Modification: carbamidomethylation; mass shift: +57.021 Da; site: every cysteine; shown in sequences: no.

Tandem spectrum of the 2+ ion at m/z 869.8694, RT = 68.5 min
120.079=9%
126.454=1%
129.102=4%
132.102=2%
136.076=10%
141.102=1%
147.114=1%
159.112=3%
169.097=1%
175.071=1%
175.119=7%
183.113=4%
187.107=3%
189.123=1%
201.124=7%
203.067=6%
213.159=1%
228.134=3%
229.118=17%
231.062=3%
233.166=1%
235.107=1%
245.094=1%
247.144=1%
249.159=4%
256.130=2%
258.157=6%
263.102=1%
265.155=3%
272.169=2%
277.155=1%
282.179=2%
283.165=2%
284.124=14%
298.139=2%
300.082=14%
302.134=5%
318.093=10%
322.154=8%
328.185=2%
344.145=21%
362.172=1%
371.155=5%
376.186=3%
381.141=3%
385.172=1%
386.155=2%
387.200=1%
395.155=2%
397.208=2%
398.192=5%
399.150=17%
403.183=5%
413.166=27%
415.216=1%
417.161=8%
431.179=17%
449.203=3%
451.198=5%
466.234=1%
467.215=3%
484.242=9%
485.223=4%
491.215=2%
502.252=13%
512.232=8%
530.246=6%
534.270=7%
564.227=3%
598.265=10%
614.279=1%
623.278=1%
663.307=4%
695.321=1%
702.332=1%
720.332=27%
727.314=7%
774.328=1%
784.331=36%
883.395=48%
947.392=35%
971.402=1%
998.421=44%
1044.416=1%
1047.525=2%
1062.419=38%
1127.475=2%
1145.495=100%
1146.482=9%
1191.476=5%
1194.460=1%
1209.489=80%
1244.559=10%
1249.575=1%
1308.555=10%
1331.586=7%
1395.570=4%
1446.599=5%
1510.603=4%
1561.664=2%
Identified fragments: 175.12 = y1 | 322.15 = y2 | 451.20 = y3 | 598.27 = y4 | 727.31 = y5 | 784.33 = y6 | 947.39 = y7 | 1062.42 = y8 | 1209.49 = y9 | 1308.56 = y10 | 1510.60 = y12 | 229.12 = b2 | 344.15 = b3 | 431.18 = b4 | 530.25 = b5 | 258.16 = y2-CH4SO | 387.20 = y3-CH4SO | 534.27 = y4-CH4SO | 663.31 = y5-CH4SO | 720.33 = y6-CH4SO | 883.40 = y7-CH4SO | 998.42 = y8-CH4SO | 1044.42 = y8-H2O | 1145.50 = y9-CH4SO | 1191.48 = y9-H2O | 1244.56 = y10-CH4SO | 1331.59 = y11-CH4SO | 413.17 = b4-H2O | 512.23 = b5-H2O | 774.33 = b7-H2O | 201.12 = a2 | 403.18 = a4 | 502.25 = a5 | 159.11 = int SV-CO | 169.10 = int SV-H2O | 175.07 = int DS-CO | 187.11 = int SV | 203.07 = int DS | 231.06 = int DD | 235.11 = int FD-CO | 247.14 = int VF | 263.10 = int FD | 284.12 = int DSV-H2O | 300.08 = int DDS-H2O | 302.13 = int DSV | 318.09 = int DDS | 362.17 = int VFD | 417.16 = int DDSV | 449.20 = int DSVF | 120.08 = immonium F | 136.08 = immonium Y
Possible sequences:
1. LDDSVFDYGEFEM[Oxidation]R: 0.99
Modified residues: oxidation on M13
Molecular formula: C76H107N17O28S
Share of listed intensity explained: 84%
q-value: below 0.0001
Source protein: Mannose-1-phosphate guanyltransferase (SMACR_08304, A0A8S8ZQ17)
Position in protein: 222-235
Residues whose order the peaks leave open: L1-D2

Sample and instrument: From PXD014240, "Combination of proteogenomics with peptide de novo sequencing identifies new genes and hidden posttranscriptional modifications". The sample is from Sordaria macrospora. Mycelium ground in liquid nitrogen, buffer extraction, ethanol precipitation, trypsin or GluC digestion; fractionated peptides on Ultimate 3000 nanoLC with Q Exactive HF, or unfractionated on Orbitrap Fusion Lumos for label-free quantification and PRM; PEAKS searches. Experimental condition: strain: R19027 (wild type); genotype: wild type; genome: PRJNA391581; material: mycelium; time: 7 days; medium: BMM liquid medium; method: trypsin digestion, pH 8. Digestion protease: trypsin.